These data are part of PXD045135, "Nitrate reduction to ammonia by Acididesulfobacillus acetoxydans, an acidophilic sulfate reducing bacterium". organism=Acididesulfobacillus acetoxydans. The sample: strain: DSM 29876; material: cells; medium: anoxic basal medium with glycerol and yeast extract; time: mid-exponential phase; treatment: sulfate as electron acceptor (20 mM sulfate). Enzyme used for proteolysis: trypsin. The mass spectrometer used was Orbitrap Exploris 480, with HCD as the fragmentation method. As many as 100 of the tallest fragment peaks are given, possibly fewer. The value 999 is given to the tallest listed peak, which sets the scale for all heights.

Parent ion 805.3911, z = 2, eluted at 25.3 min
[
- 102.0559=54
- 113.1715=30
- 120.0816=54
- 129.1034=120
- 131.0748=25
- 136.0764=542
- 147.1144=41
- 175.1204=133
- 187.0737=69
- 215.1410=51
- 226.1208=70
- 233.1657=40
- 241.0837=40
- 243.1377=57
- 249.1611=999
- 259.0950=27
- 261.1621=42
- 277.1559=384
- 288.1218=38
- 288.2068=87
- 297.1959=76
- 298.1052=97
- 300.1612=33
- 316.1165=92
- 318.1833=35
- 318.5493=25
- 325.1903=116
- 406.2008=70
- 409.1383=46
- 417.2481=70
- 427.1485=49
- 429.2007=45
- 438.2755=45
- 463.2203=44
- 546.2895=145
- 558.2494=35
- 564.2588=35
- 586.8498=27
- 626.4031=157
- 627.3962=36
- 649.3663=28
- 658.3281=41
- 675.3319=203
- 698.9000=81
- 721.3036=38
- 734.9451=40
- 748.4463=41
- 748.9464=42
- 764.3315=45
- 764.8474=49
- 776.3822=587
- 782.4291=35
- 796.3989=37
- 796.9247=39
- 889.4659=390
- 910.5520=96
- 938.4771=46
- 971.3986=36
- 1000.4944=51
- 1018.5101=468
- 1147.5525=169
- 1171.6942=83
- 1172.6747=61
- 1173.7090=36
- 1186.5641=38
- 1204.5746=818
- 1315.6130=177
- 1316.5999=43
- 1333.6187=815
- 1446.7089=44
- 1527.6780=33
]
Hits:
1) YLEGEELTEEEIR - 0.99
Modified residues: none; Precursor mass error: +9.8 ppm; Backbone bonds with an ion: 12 of 12; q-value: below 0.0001; From protein: Elongation factor G (fusA, A0A8S0W1Y7); Organism: Acididesulfobacillus acetoxydans; Neutral mass: 1608.768 Da; Order not fixed by the main ion series: none
Peak identities:
  102.0559 imm(E)
  136.0764 imm(Y)
  175.1204 y1
  187.0737 EG internal
  215.1410 LT internal
  241.0837 EE-H2O internal
  249.1611 a2
  259.0950 EE internal
  277.1559 b2
  288.2068 y2
  298.1052 EGE-H2O internal
  316.1165 EGE internal
  406.2008 b3
  417.2481 y3
  429.2007 LEGE internal
  463.2203 b4
  546.2895 y4
  675.3319 y5
  721.3036 b6
  776.3822 y6
  889.4659 y7
  1000.4944 y8-H2O
  1018.5101 y8
  1147.5525 y9
  1186.5641 y10-H2O
  1204.5746 y10
  1315.6130 y11-H2O
  1316.5999 y11-NH3
  1333.6187 y11
  1446.7089 y12